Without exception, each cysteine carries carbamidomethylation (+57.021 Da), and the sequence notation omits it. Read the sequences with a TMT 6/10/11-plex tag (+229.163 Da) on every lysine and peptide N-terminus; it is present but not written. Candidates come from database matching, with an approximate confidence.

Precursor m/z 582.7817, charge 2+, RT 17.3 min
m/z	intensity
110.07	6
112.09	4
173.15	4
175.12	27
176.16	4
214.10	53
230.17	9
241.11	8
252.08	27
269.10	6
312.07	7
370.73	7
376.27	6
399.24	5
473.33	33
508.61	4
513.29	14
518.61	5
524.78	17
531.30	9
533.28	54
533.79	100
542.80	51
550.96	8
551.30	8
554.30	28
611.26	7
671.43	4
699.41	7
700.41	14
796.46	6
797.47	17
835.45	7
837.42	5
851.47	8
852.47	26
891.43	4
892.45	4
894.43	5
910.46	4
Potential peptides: unidentified
Measured neutral mass: 1163.549 Da

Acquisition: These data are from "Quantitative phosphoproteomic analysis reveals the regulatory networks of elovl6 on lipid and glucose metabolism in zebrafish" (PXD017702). The sample analysed here came from Danio rerio. Experimental condition: material: liver; extract: IMAC phosphopeptide enrichment; tmt mix: wild type and elovl6 knockout livers. The digest was prepared with trypsin. Recorded with HCD fragmentation (instrument: Q Exactive Plus).